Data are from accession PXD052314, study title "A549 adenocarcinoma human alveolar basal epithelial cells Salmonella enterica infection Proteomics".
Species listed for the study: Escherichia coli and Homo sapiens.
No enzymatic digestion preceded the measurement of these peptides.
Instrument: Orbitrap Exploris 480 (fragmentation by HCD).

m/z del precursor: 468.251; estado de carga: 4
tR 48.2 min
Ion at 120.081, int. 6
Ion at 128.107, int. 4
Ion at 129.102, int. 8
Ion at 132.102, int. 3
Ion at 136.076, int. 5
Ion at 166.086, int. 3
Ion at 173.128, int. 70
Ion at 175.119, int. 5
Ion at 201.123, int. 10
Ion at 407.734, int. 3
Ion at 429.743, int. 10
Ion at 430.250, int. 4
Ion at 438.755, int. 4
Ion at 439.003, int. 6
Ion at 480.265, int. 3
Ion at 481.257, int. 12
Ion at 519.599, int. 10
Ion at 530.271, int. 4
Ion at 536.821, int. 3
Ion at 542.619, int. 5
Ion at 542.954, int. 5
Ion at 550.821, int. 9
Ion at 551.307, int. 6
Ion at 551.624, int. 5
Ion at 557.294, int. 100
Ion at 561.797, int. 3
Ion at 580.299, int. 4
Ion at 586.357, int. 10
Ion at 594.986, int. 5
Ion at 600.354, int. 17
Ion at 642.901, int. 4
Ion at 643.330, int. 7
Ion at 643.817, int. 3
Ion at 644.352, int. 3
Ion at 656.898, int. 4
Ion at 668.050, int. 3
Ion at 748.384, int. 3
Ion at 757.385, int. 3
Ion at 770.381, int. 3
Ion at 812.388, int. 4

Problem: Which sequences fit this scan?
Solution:
  SILDRYYTPTISRER [0.99]

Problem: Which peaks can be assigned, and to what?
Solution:
136.076: immonium Y
173.128: a2
175.119: y1
201.123: b2
429.743: y7^2
480.265: y8^2
481.257: y11^3
519.599: y12^3
530.271: y4-17
557.294: y13^3
561.797: y9^2
594.986: y14^3
643.330: y10^2
770.381: y12-17^2

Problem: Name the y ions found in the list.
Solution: y1, y7, y8, y9, y10, y11, y12, y13 and y14.

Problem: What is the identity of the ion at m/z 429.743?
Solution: The signal at m/z 429.743 corresponds to y7^2, namely the last 7 residues (PTISRER), charge 2+.

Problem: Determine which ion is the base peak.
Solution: What appears at m/z 557.294 is y13^3, namely the last 13 residues (LDRYYTPTISRER), charge 3+.

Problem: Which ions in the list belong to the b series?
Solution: b2.